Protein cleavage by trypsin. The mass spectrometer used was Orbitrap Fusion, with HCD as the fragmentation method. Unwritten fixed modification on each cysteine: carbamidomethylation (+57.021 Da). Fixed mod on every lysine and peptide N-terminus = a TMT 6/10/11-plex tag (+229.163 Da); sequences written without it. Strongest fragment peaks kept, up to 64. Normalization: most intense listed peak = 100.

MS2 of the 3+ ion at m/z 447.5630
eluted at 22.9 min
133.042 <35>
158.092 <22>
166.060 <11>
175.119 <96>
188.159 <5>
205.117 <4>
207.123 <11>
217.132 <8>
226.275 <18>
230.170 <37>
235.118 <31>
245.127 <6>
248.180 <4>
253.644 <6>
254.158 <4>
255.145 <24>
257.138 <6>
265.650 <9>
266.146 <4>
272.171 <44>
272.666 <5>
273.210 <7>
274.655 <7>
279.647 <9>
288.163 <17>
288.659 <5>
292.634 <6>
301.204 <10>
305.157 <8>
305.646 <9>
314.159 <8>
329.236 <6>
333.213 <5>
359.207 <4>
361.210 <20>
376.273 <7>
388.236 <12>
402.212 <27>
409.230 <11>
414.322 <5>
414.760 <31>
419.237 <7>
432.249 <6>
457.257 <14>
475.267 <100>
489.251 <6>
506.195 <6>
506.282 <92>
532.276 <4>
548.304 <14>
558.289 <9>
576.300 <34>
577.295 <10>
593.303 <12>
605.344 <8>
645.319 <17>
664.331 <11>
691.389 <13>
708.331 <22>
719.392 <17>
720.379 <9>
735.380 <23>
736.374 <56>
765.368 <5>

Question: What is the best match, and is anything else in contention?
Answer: MNTCVPHPR
How sure: very strong
Other contenders: none found

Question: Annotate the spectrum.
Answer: 175.119 y1; 272.171 y2; 409.230 y3; 205.117 y3++; 506.282 y4; 253.644 y4++; 605.344 y5; 361.210 b1; 576.300 b3; 158.092 y1-NH3; 254.158 y2-H2O; 255.145 y2-NH3; 489.251 y4-NH3; 558.289 b3-H2O; 333.213 a1; 548.304 a3; 133.042 imm(C(cam)); 230.170 tag ion